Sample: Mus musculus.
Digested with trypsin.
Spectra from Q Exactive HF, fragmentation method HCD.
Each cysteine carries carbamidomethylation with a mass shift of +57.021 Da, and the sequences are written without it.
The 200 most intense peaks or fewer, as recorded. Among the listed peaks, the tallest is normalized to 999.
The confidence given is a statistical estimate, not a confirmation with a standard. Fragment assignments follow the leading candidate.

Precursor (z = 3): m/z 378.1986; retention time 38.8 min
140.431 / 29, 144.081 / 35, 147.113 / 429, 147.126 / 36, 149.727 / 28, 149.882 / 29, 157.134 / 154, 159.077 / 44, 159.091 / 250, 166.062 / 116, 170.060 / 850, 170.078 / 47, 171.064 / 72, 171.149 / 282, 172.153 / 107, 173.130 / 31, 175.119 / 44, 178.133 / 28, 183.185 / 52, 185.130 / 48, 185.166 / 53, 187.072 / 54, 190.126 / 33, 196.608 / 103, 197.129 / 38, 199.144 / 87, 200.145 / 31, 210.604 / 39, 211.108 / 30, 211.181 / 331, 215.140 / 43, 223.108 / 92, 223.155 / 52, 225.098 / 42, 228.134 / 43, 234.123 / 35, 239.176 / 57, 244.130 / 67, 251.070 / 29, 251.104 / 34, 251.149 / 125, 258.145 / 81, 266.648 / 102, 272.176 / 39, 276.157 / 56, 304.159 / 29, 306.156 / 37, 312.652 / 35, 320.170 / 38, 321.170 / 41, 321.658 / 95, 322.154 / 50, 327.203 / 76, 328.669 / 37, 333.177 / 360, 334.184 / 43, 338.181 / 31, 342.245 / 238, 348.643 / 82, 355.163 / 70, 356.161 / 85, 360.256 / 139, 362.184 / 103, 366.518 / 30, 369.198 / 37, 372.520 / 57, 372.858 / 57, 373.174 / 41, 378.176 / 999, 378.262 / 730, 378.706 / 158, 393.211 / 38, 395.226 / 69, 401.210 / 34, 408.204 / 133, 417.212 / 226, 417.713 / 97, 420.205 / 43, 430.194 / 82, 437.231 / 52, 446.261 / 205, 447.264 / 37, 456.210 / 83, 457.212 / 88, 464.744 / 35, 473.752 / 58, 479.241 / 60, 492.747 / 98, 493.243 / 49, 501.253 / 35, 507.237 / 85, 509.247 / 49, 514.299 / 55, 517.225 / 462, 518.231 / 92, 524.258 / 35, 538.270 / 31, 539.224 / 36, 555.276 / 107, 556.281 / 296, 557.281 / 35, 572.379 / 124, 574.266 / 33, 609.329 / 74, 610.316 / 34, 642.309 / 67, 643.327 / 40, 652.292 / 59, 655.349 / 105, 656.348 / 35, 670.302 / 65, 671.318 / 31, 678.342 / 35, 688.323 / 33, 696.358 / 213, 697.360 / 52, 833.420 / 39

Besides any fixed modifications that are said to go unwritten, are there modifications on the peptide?
Modifications to report: none.

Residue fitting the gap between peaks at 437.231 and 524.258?
Gap 87.027: serine (S), residue mass 87.032.

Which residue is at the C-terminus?
Lysine, symbol K.

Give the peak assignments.
- y1 +K, 147.113
- y2 +E, 276.157
- y3 +G, 333.177
- y4 +I, 446.261
- y5 +Y, 609.329
- y6 +S, 696.358
- y7 +H, 833.420
- y7^2, 417.212
- y8^2 +I, 473.752
- b3 +WIH, 437.231
- b4 +S, 524.258
- y2-H2O, 258.145
- y6-H2O, 678.342
- y7-H2O^2, 408.204
- y8-H2O^2, 464.744
- a2, 272.176
- prec-NH3^3, 372.520
- internal-IHS-H2O, 320.170
- internal-IHS, 338.181
- imm. W, 159.091
- y7^2 M+1, 417.713
- y4 M+1, 447.264
- y6 M+1, 697.360

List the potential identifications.
1) WIHSYIGEK | 0.99

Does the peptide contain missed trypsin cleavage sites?
It has none.

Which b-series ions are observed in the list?
b3 and b4.

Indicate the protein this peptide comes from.
Vitamin K-dependent protein C (Proc, P33587), residues 443 to 451.